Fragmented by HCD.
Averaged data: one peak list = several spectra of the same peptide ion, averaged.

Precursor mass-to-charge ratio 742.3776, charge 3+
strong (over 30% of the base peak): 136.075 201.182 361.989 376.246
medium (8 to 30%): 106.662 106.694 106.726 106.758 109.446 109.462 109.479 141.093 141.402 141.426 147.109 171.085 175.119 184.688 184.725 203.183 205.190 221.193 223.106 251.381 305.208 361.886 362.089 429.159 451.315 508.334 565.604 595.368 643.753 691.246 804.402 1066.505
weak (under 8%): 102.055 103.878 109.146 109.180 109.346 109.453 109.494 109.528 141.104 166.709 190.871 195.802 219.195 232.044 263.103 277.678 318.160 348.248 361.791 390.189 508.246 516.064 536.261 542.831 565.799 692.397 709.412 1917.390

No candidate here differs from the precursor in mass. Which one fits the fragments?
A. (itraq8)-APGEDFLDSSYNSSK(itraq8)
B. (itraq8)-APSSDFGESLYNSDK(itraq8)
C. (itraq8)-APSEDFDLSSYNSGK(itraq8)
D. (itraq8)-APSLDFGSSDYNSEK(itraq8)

(itraq8)-APSEDFDLSSYNSGK(itraq8), option C. Matches among the b and y ions: 2 for A, 3 for B, 7 for C and 2 for D.

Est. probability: 99%
Identified fragments:
| m/z | ion |
|---|---|
| 102.055 | E immonium |
| 136.075 | Y immonium |
| 305.208 | cleaved tag |
| 348.248 | a1 |
| 376.246 | b1 |
| 429.159 | int. PSED |
| 451.315 | y1 |
| 508.334 | y2 |
| 595.368 | y3 |
| 691.246 | int. PSEDFD |
| 692.397 | y4-NH3 |
| 709.412 | y4 |
| 804.402 | b5 |
| 1066.505 | b7 |